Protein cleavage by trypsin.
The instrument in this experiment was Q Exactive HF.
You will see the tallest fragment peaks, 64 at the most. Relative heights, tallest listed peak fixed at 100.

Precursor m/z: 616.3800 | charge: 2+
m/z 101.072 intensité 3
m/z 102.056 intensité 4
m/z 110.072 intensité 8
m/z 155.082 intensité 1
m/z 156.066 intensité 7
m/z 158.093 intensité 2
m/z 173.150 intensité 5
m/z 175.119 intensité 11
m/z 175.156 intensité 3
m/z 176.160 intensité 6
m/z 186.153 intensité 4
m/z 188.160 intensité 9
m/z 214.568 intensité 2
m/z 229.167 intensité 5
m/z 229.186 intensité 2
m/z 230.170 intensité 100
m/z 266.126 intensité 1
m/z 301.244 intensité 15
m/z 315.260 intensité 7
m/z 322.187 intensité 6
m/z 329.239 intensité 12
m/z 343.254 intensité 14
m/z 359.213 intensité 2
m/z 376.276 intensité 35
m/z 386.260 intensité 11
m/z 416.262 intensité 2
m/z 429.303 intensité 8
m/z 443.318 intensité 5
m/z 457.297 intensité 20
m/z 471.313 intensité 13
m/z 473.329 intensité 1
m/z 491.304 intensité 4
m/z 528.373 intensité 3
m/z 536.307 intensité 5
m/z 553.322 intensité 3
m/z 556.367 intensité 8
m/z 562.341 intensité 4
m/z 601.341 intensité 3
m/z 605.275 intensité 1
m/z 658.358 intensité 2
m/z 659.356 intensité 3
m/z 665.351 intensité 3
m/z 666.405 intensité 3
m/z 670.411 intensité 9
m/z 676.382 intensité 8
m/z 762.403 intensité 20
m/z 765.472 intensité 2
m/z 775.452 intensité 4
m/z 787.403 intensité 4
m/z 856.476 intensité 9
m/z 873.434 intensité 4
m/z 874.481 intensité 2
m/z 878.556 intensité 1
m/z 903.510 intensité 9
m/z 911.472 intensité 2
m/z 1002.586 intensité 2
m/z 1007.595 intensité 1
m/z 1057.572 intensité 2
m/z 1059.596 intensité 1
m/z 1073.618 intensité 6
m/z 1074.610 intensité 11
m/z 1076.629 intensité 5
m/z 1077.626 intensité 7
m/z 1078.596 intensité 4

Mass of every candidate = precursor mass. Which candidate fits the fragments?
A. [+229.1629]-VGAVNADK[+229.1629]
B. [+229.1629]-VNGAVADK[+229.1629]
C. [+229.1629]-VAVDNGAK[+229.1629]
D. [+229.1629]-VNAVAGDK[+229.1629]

Final answer: A, [+229.1629]-VGAVNADK[+229.1629]. Matched b and y ion counts: 12 for A, 7 for B, 4 for C and 5 for D.

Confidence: 0.90
Fragment ions: 376.28 is y1, 491.30 is y2, 562.34 is y3, 676.38 is y4, 775.45 is y5, 903.51 is y7, 329.24 is b1, 386.26 is b2, 457.30 is b3, 556.37 is b4, 670.41 is b5, 856.48 is b7, 659.36 is y4-NH3, 301.24 is a1, 429.30 is a3, 528.37 is a4, 230.17 is tag ion